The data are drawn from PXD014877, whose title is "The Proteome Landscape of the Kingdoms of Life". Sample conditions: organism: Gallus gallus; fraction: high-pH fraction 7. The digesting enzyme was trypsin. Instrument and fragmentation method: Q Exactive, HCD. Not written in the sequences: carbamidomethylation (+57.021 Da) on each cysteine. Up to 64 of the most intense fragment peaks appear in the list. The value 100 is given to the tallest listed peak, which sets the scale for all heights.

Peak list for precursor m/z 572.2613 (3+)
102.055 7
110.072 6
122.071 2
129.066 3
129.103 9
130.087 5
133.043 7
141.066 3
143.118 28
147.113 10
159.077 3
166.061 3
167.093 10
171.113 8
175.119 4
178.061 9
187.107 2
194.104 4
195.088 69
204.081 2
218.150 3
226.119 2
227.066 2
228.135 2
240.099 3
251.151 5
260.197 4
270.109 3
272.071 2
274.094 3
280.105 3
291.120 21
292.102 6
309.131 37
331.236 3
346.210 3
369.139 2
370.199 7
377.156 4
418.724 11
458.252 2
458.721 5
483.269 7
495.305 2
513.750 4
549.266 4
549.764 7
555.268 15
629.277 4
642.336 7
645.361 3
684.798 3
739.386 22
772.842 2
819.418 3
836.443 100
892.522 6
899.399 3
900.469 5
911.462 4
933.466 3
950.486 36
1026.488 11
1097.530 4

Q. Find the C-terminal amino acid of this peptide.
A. K, lysine.

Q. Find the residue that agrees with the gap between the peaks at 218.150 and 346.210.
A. gap=128.060; residue=glutamine (Q); residue mass=128.059

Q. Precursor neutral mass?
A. 1713.762 Da, i.e. (m/z − 1.00728) × 3.

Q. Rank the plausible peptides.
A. {"GLGTECADGEEIHQAK": "99%"}

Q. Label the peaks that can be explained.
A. imm. E (102.055); imm. H (110.072); y1-H2O+ (129.103); y1-NH3+ (130.087); imm. C(cam) (133.043); a2+ (143.118); y1+ (147.113); b2+ (171.113); y2+ (218.150); b3+ (228.135); y3+ (346.210); y4+ (483.269); y9++ (513.750); y10++ (549.266); y11++ (629.277); y12-H2O++ (684.798); y14++ (772.842); y8+ (911.462); y9+ (1026.488); y10+ (1097.530)

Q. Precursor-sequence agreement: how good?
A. Referenced to the computed m/z of 572.2615, the error is -0.4 ppm.